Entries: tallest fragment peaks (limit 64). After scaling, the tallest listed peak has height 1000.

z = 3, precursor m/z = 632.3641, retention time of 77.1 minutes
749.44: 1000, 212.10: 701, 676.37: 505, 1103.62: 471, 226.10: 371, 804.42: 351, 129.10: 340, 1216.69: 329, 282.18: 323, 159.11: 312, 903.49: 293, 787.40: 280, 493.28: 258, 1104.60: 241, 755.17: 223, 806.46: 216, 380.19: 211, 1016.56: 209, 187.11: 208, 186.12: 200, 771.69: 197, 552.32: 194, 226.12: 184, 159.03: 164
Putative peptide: VSPNPALLSLVQNTEGKK - 99%
Mods: none
Molecular formula: C83H143N23O27
Calculated monoisotopic mass: 1894.0524 Da
Error: +9.5 ppm
Explained intensity: 82%
Backbone bonds with an ion: 9 of 17
Protein: Synaptopodin-2 isoform X1 (SYNPO2, A0A6J0SQE1)
Location: 713-730
Measured neutral mass: 1894.070 Da
Fragment ions: [(129.10, "y1-H2O"), (159.11, "a2"), (186.12, "internal-GK"), (187.11, "b2"), (212.10, "internal-PN"), (282.18, "internal-PAL"), (380.19, "b4-H2O"), (493.28, "internal-PNPAL"), (552.32, "y10(2+)"), (676.37, "y6"), (749.44, "y14(2+)"), (787.40, "y7-NH3"), (804.42, "y7"), (806.46, "y15(2+)"), (903.49, "y8"), (1016.56, "y9"), (1103.62, "y10"), (1216.69, "y11")]

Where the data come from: Organisms in this study: Anolis carolinensis and Pogona vitticeps. Sample details: material: back skin. The proteins had been digested by trypsin. Mass spectrometer: Orbitrap Exploris 480. Fragmentation method: HCD.